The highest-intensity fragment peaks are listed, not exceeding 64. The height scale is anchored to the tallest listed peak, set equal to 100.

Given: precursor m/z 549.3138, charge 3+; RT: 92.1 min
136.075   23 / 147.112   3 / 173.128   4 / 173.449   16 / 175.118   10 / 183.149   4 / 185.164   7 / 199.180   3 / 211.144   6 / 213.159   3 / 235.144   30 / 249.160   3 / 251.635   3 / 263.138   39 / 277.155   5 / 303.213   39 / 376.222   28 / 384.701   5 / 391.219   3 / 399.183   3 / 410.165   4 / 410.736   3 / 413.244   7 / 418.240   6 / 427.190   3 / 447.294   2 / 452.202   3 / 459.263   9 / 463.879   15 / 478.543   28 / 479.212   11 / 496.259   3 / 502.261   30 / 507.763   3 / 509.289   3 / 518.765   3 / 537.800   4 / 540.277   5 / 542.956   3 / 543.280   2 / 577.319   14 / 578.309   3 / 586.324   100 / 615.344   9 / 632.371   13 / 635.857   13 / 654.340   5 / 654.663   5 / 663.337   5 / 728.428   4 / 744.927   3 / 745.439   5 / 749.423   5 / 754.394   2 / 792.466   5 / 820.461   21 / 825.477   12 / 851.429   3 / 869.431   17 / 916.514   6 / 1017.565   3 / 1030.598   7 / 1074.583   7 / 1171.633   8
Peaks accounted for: 175.118 [y1 +R]; 303.213 [y2 +K]; 418.240 [y3 +N[+0.9840]]; 632.371 [y5 +TI]; 916.514 [y8 +GNI]; 1017.565 [y9 +T]; 509.289 [y9++]; 1074.583 [y10 +G]; 537.800 [y10++]; 1171.633 [y11 +P]; 586.324 [y11++]; 635.857 [y12++ +V]; 263.138 [b2 +VY]; 376.222 [b3 +L]; 615.344 [y5-NH3]; 728.428 [y6-NH3]; 577.319 [y11-H2O++]; 235.144 [a2]; 185.164 [internal LV-CO]; 213.159 [internal LV]; 249.160 [internal YL-CO]; 277.155 [internal YL]; 427.190 [internal PGTGN]; 540.277 [internal PGTGNI]; 136.075 [immonium Y]
Candidate peptides:
#1 VYLVPGTGNITIN[+0.9840]KR (prob. 99%)
Elemental formula: C74H124N20O22
Intensity explained: 58%
Cleavages seen: 10 of 14
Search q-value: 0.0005
Order not shown by the fragments: V1-Y2, G8-I10, T11-I12

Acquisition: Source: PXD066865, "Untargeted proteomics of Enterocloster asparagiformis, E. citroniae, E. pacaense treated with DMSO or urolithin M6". Sample details: material: cell lysate; treatment: vehicle (DMSO); time: 4 h. For digestion, trypsin was used. Analysis was carried out on Orbitrap Fusion.